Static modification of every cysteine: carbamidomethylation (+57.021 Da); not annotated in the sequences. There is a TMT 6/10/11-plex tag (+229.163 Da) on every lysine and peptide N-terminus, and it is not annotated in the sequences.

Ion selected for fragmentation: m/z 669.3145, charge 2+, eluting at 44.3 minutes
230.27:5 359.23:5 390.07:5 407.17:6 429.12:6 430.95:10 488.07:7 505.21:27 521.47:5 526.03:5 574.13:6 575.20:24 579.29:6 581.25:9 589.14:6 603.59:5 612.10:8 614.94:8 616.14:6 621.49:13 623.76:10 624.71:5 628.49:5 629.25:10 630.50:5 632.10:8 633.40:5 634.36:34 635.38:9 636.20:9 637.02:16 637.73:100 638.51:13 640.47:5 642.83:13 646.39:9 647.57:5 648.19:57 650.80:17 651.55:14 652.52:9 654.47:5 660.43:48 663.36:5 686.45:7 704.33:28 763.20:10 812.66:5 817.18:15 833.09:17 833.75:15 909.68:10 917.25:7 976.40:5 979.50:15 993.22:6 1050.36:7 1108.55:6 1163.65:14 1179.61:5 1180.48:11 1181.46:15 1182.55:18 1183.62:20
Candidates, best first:
1. ESEEECGLR	very strong, 99%
PTMs: only the fixed ones
Mass error: +0.9 ppm
Explained intensity: 28%
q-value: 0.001
Stretches of unproven order: S2-E3, C6-G7
Fragment assignments: 359.23 is b1, 505.21 is y4, 575.20 is b3, 634.36 is y5, 635.38 is y5 isotope, 660.43 is precursor-H2O^2, 686.45 is b4-H2O, 704.33 is b4, 763.20 is y6, 979.50 is y8, 1050.36 is b7, 1163.65 is b8

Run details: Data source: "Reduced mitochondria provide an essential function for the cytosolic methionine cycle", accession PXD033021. This one is from Paratrimastix pyriformis. The sample: material: cells; tmt channels: differential centrifugation subcellular fractions (LOPIT). Protein digestion was performed with trypsin. The instrument in this experiment was Orbitrap Fusion; ions were fragmented by CID. Low-resolution MS/MS; allow 0.5 m/z on fragment masses.